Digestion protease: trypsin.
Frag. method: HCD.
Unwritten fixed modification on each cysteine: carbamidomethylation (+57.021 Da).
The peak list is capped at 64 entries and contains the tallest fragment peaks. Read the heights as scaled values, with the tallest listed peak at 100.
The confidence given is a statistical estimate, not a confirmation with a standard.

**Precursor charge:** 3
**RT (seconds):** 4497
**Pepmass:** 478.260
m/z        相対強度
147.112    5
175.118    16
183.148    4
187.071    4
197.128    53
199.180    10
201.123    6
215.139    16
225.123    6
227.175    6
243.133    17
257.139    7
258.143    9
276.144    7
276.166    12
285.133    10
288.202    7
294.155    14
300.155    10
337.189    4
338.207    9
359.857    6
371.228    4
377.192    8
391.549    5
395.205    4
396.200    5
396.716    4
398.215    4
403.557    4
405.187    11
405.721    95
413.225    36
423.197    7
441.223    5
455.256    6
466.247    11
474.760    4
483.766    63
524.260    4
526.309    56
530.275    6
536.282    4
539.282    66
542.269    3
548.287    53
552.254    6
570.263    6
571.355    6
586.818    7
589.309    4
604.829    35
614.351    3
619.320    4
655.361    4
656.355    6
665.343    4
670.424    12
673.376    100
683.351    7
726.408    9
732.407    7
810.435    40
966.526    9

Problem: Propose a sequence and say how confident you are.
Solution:
1. (pyro)-QILEGVHFLHTR | 0.99

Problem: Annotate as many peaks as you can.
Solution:
* 175.118 = y1
* 276.166 = y2
* 413.225 = y3
* 526.309 = y4
* 673.376 = y5
* 337.189 = y5²⁺
* 810.435 = y6
* 405.721 = y6²⁺
* 455.256 = y7²⁺
* 966.526 = y8
* 483.766 = y8²⁺
* 548.287 = y9²⁺
* 604.829 = y10²⁺
* 403.557 = y10³⁺
* 225.123 = b2
* 338.207 = b3
* 396.200 = y3-NH3
* 655.361 = y5-H2O
* 656.355 = y5-NH3
* 396.716 = y6-H2O²⁺
* 474.760 = y8-H2O²⁺
* 539.282 = y9-H2O²⁺
* 197.128 = a2
* 187.071 = internal EG
* 199.180 = internal IL-CO
* 215.139 = internal LE-CO
* 227.175 = internal IL
* 243.133 = internal LE
* 257.139 = internal HF-CO
* 285.133 = internal HF
* 294.155 = internal GVH
* 300.155 = internal LEG
* 398.215 = internal HFL
* 423.197 = internal EGVH
* 441.223 = internal GVHF